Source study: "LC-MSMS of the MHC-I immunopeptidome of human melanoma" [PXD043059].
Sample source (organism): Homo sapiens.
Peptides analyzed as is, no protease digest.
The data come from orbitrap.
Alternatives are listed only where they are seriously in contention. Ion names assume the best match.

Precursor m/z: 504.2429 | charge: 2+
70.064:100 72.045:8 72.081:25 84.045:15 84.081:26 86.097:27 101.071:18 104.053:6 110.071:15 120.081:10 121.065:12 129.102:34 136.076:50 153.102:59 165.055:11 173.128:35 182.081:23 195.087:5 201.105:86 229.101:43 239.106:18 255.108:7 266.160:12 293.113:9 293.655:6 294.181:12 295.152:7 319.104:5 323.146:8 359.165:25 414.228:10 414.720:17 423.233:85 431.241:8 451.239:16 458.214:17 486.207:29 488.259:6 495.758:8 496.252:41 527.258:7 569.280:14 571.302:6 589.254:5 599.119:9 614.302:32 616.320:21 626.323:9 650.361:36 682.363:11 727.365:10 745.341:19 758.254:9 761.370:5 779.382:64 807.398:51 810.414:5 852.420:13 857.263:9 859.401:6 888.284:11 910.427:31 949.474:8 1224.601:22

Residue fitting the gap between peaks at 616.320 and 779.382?
Spacing 163.062 -> tyrosine (Y), residue mass 163.063.

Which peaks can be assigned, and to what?
- y2 +KF, 294.181
- y3 +H, 431.241
- y4 +G, 488.259
- y6 +GA, 616.320
- y7 +Y, 779.382
- y8 +M, 910.427
- b2 +PM, 229.101
- a2, 201.105
- internal GAGH, 323.146
- imm P, 70.064
- imm K-NH3, 84.081
- imm M, 104.053
- imm H, 110.071
- imm F, 120.081
- imm Y, 136.076

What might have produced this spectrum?
PMYGAGHKF
Posterior probability: 99%

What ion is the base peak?
Peak at m/z 70.064, assigned imm P: the immonium ion of proline.

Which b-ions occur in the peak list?
b2.

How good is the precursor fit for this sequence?
The expected m/z is 504.2420, making the error +1.8 ppm.